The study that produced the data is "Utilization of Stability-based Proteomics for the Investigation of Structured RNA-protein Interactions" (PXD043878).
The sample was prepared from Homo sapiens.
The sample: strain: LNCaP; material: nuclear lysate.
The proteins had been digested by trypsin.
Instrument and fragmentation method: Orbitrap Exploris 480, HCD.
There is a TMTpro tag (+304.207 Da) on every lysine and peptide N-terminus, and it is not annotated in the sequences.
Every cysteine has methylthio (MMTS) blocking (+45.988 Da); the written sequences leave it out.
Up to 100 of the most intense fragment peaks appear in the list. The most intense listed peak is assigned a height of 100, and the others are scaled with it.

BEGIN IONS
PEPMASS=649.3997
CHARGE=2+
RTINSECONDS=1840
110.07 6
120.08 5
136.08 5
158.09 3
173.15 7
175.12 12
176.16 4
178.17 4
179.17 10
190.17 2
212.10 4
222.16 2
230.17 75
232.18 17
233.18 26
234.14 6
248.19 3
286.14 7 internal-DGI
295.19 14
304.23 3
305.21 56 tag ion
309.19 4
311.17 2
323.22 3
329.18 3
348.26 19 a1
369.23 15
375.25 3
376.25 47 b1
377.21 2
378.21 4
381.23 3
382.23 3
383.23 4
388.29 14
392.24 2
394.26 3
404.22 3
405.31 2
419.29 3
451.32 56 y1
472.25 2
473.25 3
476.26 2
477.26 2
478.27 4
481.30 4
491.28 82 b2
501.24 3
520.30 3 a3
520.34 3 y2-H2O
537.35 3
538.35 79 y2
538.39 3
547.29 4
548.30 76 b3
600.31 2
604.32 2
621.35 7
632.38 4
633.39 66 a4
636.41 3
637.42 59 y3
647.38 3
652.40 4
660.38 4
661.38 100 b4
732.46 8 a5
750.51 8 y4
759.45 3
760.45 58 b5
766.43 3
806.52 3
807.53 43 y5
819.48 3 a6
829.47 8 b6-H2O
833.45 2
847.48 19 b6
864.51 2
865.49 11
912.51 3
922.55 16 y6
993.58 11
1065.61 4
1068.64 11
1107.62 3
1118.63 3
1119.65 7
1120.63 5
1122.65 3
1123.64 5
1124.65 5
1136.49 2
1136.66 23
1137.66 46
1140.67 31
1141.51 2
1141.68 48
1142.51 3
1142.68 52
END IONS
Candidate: ADGIVSK
Match confidence: 99%
PTMs: only the fixed ones
Monoisotopic mass: 1296.7898 Da
Intensity explained: 56%
Backbone bonds with an ion: 6 of 6
Order taken from the database: none